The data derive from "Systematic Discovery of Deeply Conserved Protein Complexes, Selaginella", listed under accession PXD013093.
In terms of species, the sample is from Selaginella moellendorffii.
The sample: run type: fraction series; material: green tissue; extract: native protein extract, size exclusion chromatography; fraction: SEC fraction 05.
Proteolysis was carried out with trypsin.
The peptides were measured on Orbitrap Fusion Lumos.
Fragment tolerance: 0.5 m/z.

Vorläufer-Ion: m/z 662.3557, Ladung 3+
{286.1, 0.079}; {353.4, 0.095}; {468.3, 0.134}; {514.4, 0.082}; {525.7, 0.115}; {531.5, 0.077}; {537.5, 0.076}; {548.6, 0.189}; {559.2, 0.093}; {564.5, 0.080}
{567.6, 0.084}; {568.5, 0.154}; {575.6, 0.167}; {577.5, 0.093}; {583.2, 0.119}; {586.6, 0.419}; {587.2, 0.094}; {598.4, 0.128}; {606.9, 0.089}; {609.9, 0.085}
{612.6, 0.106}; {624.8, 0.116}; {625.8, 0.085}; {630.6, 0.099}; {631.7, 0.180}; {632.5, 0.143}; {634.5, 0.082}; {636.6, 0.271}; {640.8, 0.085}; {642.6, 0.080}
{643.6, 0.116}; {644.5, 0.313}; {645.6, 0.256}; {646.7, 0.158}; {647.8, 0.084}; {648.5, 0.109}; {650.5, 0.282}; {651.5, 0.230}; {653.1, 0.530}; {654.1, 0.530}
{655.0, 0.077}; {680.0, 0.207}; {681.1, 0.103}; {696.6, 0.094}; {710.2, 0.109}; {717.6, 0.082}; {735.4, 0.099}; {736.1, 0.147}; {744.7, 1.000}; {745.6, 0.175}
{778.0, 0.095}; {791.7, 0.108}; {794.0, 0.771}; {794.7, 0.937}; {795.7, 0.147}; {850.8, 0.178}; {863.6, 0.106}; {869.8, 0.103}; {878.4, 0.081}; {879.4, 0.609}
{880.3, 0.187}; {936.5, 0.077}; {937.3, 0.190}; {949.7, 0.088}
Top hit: LDGLVESHPIEVEVGHVR - very high
Molecular formula: C87H141N25O28
Error: +3.8 ppm
Bond coverage: 9 of 17
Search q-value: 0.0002
Precursor neutral mass: 1984.045 Da
Order not shown by the fragments: S7-I10, E11-V12, E13-V14, G15-R18
Explained peaks: b(3) 286.1 | y(4) 468.3 | b(10)^2+ 531.5 | y(16)^3+ 586.6 | y(11)^2+ or b(12)-18^2+ 636.6 | y(12)^2+ 680.0 | y(6) 696.6 | y(13)^2+ 744.7 | y(14)^2+ 794.0 | y(16)^2+ 879.4 | y(17)^2+ 936.5